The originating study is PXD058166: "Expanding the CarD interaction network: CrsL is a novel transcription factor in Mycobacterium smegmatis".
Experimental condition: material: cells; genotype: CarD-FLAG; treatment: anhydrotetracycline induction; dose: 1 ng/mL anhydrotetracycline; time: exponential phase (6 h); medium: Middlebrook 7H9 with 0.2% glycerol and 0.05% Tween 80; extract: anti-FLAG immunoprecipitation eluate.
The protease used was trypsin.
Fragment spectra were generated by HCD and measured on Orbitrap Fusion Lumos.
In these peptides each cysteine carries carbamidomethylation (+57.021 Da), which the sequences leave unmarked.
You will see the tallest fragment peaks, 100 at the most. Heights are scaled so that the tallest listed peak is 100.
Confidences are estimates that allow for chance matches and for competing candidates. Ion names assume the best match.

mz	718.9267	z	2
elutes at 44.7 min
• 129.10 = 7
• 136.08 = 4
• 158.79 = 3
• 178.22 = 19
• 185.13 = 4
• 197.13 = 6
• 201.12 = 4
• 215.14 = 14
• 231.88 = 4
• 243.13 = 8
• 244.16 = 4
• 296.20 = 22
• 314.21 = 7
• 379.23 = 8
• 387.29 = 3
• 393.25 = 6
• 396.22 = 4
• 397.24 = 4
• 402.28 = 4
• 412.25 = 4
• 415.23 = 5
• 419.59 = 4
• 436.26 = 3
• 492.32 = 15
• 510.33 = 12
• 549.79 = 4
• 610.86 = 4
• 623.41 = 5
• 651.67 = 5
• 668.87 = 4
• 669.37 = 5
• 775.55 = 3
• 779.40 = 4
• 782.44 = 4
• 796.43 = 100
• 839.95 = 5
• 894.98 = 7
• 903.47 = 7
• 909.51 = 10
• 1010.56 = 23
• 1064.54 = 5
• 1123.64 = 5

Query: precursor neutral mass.
1435.839 Da, where the mass equals 2 times (m/z − 1.00728).

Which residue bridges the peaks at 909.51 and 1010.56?
The match is threonine (T): gap 101.05, residue mass 101.05.

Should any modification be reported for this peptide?
Negative.

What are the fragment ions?
244.16 [y(2)]; 415.23 [y(4)]; 796.43 [y(8)]; 909.51 [y(9)]; 1010.56 [y(10)]; 1123.64 [y(11)]; 215.14 [b(2)]; 314.21 [b(3)]; 129.10 [y(1)-H2O]; 779.40 [y(8)-NH3]; 197.13 [b(2)-H2O]; 296.20 [b(3)-H2O]; 510.33 [b(5)-H2O]; 623.41 [b(6)-H2O]; 201.12 [internal TV]; 396.22 [internal IPGQ]

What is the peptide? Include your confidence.
LTVLTIPGQVNGPK
Match confidence: 99%

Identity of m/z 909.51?
The peak at m/z 909.51 is the ion y(9), which here means the last 9 residues (IPGQVNGPK), charge 1+.

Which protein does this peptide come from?
UPF0182 protein MSMEG_1959/MSMEI_1915 (MSMEG_1959, A0QTT7), residues 793 to 806.

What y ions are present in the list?
y2, y4, y8, y9, y10 and y11.

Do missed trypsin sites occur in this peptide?
Missed cleavages: none.